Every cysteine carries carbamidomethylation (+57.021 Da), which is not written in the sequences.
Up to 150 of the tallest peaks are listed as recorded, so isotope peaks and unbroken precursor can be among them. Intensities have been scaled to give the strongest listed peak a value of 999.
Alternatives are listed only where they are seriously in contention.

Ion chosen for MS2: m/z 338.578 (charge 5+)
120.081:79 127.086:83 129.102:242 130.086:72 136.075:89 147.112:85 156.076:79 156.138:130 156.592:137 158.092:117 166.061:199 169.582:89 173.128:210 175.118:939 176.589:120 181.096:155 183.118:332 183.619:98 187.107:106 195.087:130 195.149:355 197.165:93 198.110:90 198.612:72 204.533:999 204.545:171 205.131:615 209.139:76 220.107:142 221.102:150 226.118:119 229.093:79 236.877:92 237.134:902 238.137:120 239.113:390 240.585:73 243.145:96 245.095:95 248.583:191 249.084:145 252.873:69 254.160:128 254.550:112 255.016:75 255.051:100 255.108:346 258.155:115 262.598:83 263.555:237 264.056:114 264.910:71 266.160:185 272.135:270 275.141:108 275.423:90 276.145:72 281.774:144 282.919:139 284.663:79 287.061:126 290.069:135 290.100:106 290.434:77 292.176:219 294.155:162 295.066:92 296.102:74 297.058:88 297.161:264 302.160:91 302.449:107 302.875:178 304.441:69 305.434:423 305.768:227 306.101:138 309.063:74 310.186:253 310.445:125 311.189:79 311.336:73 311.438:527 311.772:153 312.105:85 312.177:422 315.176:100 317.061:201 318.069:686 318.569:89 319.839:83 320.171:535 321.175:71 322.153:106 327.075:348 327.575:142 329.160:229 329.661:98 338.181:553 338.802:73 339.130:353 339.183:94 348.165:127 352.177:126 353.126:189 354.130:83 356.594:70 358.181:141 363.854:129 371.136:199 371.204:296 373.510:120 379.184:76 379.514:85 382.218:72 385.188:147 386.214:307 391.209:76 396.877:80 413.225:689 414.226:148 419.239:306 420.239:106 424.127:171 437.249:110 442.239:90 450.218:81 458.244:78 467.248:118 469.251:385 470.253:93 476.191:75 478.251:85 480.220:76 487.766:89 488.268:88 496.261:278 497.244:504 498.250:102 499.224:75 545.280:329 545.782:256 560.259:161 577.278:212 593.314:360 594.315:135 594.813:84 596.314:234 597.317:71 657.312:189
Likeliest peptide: VHTVVDRPQPM[+15.9949]THR
Certainty: 99%
Next best: none
Mods: oxidation on M11
Formula: C71H117N25O21S
Monoisotopic mass: 1687.8577 Da
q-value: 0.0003
Neutral mass: 1687.854 Da
Stretches of unproven order: V1-H2, T3-V4, D6-Q9
Fragment annotation:
- 156.592: y2²⁺
- 158.092: y1-NH3
- 175.118: y1
- 198.110: y3-H2O²⁺
- 209.139: a2
- 237.134: b2
- 238.137: b2 isotope
- 297.161: y5-CH4SO²⁺
- 310.186: a3
- 311.189: a3 isotope
- 312.177: y2
- 320.171: b3-H2O
- 321.175: b3-H2O isotope
- 329.160: y5²⁺
- 329.661: y5²⁺ isotope
- 338.181: internal HTV
- 339.183: internal HTV isotope
- 371.204: internal VDR
- 382.218: internal RPQ
- 385.188: y9³⁺
- 413.225: y3
- 414.226: y3 isotope
- 419.239: b4-H2O
- 420.239: b4-H2O isotope
- 437.249: b4
- 496.261: y4-CH4SO
- 497.244: internal DRPQ
- 498.250: internal DRPQ isotope
- 545.280: y9-CH4SO²⁺
- 545.782: y9-CH4SO²⁺ isotope
- 560.259: y4
- 577.278: y9²⁺
- 593.314: y5-CH4SO
- 594.315: y5-CH4SO isotope
- 657.312: y5

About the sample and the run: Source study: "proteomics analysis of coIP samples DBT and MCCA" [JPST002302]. The biological material was derived from Mus musculus. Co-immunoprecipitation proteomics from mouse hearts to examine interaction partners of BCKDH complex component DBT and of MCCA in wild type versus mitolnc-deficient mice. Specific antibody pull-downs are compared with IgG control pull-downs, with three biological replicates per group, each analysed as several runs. Sample conditions: treatment: anti-MCCA antibody pull-down. The protease here was trypsin. Peptides were fragmented with HCD and the spectra were recorded on Q Exactive.